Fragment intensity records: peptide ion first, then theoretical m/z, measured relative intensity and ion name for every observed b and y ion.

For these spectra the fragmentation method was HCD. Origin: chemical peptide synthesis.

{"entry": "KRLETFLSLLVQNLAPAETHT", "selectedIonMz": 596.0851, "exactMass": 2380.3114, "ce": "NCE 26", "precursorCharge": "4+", "mz_array": [120.066, 257.124, 328.156, 358.172, 363.674, 401.248, 434.271, 444.769, 476.957, 487.215, 488.285, 514.972, 544.827, 552.666, 558.252, 576.345, 601.369, 650.903, 655.305, 714.932, 726.342, 771.954, 828.496, 839.426, 864.014, 888.530, 953.469, 975.562, 1088.646, 1201.730], "intensity_array": [2.2, 5.3, 41.4, 3.3, 5.0, 1.6, 6.1, 4.0, 5.4, 2.8, 2.5, 18.1, 11.0, 11.6, 4.6, 0.8, 35.5, 30.7, 100.0, 31.1, 26.9, 92.2, 18.6, 2.7, 10.3, 1.6, 3.3, 1.4, 0.9, 0.8], "annotation": ["y1+", "y2+", "y6++", "y3+", "y7++", "b10+++", "b11+++", "b7++", "b12+++", "y4+", "b8++", "b13+++", "b9++", "b14+++", "y5+", "b15+++", "b10++", "b11++", "y6+", "b12++", "y7+", "b13++", "b14++", "y8+", "b15++", "b7+", "y9+", "b8+", "b9+", "b10+"]}

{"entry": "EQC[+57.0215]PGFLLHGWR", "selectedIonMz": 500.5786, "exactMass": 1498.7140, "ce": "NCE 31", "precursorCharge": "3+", "mz_array": [175.119, 258.108, 278.143, 334.685, 361.198, 391.227, 418.139, 418.220, 464.761, 493.272, 541.798, 555.279, 621.814, 668.363, 781.447, 928.515, 985.537, 1082.589], "intensity_array": [6.4, 5.5, 10.9, 3.9, 2.7, 10.0, 1.4, 28.5, 8.7, 24.9, 100.0, 43.4, 20.2, 30.4, 20.4, 7.7, 15.2, 3.1], "annotation": ["y1+", "b2+", "y4++", "y5++", "y2+", "y6++", "b3+", "y3+", "y7++", "y8++", "y9++", "y4+", "y10++", "y5+", "y6+", "y7+", "y8+", "y9+"]}

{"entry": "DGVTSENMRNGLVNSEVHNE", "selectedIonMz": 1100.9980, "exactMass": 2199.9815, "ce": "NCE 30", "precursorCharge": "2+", "mz_array": [262.103, 272.124, 373.172, 399.162, 460.204, 498.231, 627.273, 714.305, 787.865, 806.878, 828.348, 852.386, 871.400, 901.921, 914.916, 927.417, 965.440, 970.450, 990.431, 1014.974, 1097.522, 1104.474, 1274.579, 1373.648], "intensity_array": [8.7, 8.7, 5.8, 100.0, 20.5, 18.9, 3.7, 7.9, 3.6, 6.0, 13.8, 4.6, 3.2, 3.8, 6.6, 6.9, 11.3, 39.0, 11.0, 4.3, 10.9, 3.2, 4.8, 8.4], "annotation": ["y2+", "b3+", "b4+", "y3+", "b5+", "y4+", "y5+", "y6+", "b15++", "y14++", "y7+", "b16++", "y15++", "b17++", "y16++", "y8+", "y17++", "b18++", "b9+", "y18++", "y10+", "b10+", "b12+", "b13+"]}

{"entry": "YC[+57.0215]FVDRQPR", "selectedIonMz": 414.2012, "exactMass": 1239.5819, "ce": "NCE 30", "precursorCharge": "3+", "mz_array": [175.119, 272.172, 278.669, 324.101, 336.183, 385.717, 400.230, 459.251, 539.267, 556.331], "intensity_array": [12.4, 7.3, 24.0, 4.0, 10.9, 12.3, 1.8, 75.7, 100.0, 1.5], "annotation": ["y1+", "y2+", "y4++", "b2+", "y5++", "y6++", "y3+", "y7++", "y8++", "y4+"]}

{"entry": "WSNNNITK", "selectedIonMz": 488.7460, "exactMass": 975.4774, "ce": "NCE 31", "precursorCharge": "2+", "mz_array": [147.113, 248.160, 274.119, 361.245, 475.287, 589.330, 616.247, 703.373, 790.405], "intensity_array": [40.7, 48.4, 10.1, 11.4, 10.8, 17.8, 2.8, 42.5, 100.0], "annotation": ["y1+", "y2+", "b2+", "y3+", "y4+", "y5+", "b5+", "y6+", "y7+"]}

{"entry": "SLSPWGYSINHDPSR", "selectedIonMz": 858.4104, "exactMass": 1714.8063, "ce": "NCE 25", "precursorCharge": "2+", "mz_array": [175.119, 201.123, 288.155, 359.204, 385.208, 474.231, 573.270, 611.290, 628.309, 666.310, 714.836, 725.333, 758.352, 791.372, 838.417, 925.449, 1088.512, 1145.533, 1242.590, 1331.613, 1357.617, 1428.666, 1515.698], "intensity_array": [0.9, 6.5, 3.1, 34.1, 1.0, 7.1, 3.4, 4.9, 3.4, 6.1, 100.0, 8.6, 53.9, 3.3, 4.7, 16.3, 6.4, 15.5, 3.0, 4.7, 20.5, 10.0, 1.6], "annotation": ["y1+", "b2+", "b3+", "y3+", "b4+", "y4+", "y10++", "y5+", "b6+", "y11++", "y12++", "y6+", "y13++", "b7+", "y7+", "y8+", "y9+", "y10+", "b11+", "y11+", "b12+", "y12+", "y13+"]}

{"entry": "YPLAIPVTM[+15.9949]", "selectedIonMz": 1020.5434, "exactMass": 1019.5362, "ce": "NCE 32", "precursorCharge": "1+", "mz_array": [166.053, 261.123, 267.101, 366.169, 374.207, 445.245, 463.222, 558.329, 576.306, 655.381, 754.450, 855.497, 857.480], "intensity_array": [5.2, 9.7, 64.4, 3.8, 17.8, 68.6, 100.0, 22.4, 7.4, 2.0, 1.5, 0.6, 0.4], "annotation": ["y1+", "b2+", "y2+", "y3+", "b3+", "b4+", "y4+", "b5+", "y5+", "b6+", "b7+", "b8+", "y8+"]}

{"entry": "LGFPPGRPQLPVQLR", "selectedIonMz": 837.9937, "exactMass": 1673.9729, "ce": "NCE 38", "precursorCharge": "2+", "mz_array": [171.113, 175.119, 318.181, 612.383, 679.407, 725.409, 950.578, 1063.605, 1259.726], "intensity_array": [21.3, 100.0, 33.1, 33.9, 54.6, 19.6, 93.5, 19.4, 15.0], "annotation": ["b2+", "y1+", "b3+", "y5+", "y12++", "b7+", "y8+", "b10+", "b12+"]}

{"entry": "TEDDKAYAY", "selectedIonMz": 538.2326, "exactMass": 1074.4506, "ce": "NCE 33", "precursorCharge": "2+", "mz_array": [182.081, 231.098, 253.118, 346.124, 412.177, 461.151, 589.246, 615.314, 660.284, 730.341, 823.347, 845.368, 894.384, 974.410], "intensity_array": [100.0, 56.9, 33.2, 5.0, 21.0, 4.7, 7.7, 7.5, 21.7, 9.4, 15.8, 45.9, 12.5, 6.7], "annotation": ["y1+", "b2+", "y2+", "b3+", "b7++", "b4+", "b5+", "y5+", "b6+", "y6+", "b7+", "y7+", "b8+", "y8+"]}

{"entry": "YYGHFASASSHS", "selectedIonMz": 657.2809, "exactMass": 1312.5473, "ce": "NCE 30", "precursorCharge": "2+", "mz_array": [243.109, 327.134, 330.141, 384.155, 417.173, 465.707, 488.210, 494.218, 521.214, 575.242, 575.749, 604.760, 646.279, 668.283, 739.320, 793.348, 826.352, 897.389, 930.406, 984.421, 987.428, 1071.453, 1150.491], "intensity_array": [65.3, 16.7, 20.9, 7.5, 18.0, 56.2, 20.3, 96.9, 43.1, 37.5, 54.9, 24.2, 82.6, 37.1, 20.0, 100.0, 9.7, 14.4, 13.0, 11.5, 52.7, 20.5, 2.9], "annotation": ["y2+", "b2+", "y3+", "b3+", "y4+", "y9++", "y5+", "y10++", "b4+", "y6+", "y11++", "b11++", "y7+", "b5+", "b6+", "y8+", "b7+", "b8+", "y9+", "b9+", "y10+", "b10+", "y11+"]}

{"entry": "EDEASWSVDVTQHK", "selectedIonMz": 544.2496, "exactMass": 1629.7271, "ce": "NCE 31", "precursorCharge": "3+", "mz_array": [147.113, 245.077, 284.172, 364.190, 374.119, 412.230, 413.725, 445.157, 457.241, 513.278, 550.280, 593.796, 612.346, 629.315, 693.836, 727.373, 751.350, 826.442, 913.474], "intensity_array": [43.9, 23.7, 36.4, 12.1, 5.2, 6.2, 9.4, 31.5, 45.9, 51.6, 35.6, 41.9, 35.5, 16.6, 4.8, 98.0, 9.2, 43.9, 100.0], "annotation": ["y1+", "b2+", "y2+", "y6++", "b3+", "y3+", "y7++", "b4+", "y8++", "y4+", "y9++", "y10++", "y5+", "y11++", "y12++", "y6+", "y13++", "y7+", "y8+"]}